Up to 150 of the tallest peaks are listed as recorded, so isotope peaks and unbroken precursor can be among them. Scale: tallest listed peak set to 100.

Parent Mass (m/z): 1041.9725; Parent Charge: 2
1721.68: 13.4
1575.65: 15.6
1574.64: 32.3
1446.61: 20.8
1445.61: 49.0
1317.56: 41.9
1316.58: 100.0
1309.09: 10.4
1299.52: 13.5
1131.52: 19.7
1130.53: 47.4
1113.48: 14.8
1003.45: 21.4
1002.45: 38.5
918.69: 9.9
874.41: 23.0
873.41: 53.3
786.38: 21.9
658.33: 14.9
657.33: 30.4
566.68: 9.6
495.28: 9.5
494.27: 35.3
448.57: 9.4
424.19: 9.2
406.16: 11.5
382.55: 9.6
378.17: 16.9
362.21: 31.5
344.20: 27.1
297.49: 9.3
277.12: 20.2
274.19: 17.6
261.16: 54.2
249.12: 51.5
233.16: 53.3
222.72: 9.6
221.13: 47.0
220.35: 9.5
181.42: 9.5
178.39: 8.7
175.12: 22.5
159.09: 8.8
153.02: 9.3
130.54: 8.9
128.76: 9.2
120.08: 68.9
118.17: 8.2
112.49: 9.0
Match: LFTFEEGEQESEYGYVR
Reliability: 0.99
Other contenders: n/a
Modifications: none
Calculated mass: 2081.9218 Da
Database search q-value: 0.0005
Order not fixed by the main ion series: L1-F2, F4-E5, G7-Q9, G14-Y15
Fragment ions: y1 +R 175.12; y2 +V 274.19; y4 +GY 494.27; y5 +Y 657.33; y6 +E 786.38; y7 +S 873.41; y8 +E 1002.45; y11 +GEQ 1316.58; y12 +E 1445.61; b2 +LF 261.16; b3 +T 362.21; y9-NH3 1113.48; b3-H2O 344.20; a2 233.16; FT-CO internal 221.13; FT internal 249.12; FE internal 277.12; FEE internal 406.16; imm(F) 120.08; y7 iso1 874.41; y8 iso1 1003.45; y12 iso1 1446.61

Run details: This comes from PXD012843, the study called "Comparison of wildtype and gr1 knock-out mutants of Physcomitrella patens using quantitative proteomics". Source species: Physcomitrium patens. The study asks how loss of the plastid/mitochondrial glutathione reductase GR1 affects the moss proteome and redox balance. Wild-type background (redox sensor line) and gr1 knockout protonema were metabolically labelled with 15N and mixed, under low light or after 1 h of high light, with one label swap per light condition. Sample conditions: material: protonema; treatment: high light; time: 1 h; mixed genotypes: wild type background (plastid roGFP2 sensor line) and gr1 knockout. Proteolysis: trypsin. The measurements used Q Exactive as the mass spectrometer and HCD for fragmentation.